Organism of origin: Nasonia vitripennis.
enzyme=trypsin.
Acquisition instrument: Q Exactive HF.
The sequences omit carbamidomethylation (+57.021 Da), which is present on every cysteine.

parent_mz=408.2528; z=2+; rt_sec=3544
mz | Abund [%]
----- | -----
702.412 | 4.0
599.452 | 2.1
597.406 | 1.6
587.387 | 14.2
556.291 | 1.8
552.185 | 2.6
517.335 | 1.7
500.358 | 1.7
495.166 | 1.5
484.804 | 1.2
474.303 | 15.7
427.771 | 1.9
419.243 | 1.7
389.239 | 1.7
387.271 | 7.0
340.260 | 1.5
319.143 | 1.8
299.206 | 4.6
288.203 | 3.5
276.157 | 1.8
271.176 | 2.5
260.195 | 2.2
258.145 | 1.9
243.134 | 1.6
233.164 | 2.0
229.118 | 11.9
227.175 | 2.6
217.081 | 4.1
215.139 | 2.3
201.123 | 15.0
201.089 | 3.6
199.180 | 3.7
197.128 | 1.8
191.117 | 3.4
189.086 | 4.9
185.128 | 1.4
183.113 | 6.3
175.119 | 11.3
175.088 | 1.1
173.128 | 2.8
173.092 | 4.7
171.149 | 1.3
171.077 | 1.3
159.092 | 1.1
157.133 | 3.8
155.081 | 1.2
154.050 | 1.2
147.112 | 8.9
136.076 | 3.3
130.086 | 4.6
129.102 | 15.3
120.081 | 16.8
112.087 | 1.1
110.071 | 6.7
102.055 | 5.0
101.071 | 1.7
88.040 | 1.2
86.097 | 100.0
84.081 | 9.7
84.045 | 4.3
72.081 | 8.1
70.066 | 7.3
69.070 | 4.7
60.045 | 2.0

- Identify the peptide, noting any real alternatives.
  1) LDLSVIR (99%)

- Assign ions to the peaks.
  175.119: y1, 288.203: y2, 387.271: y3, 474.303: y4, 587.387: y5, 702.412: y6, 229.118: b2, 271.176: y2-NH3, 201.123: a2, 60.045: S immonium, 72.081: V immonium, 86.097: L/I immonium, 88.040: D immonium, 112.087: R-NH3 immonium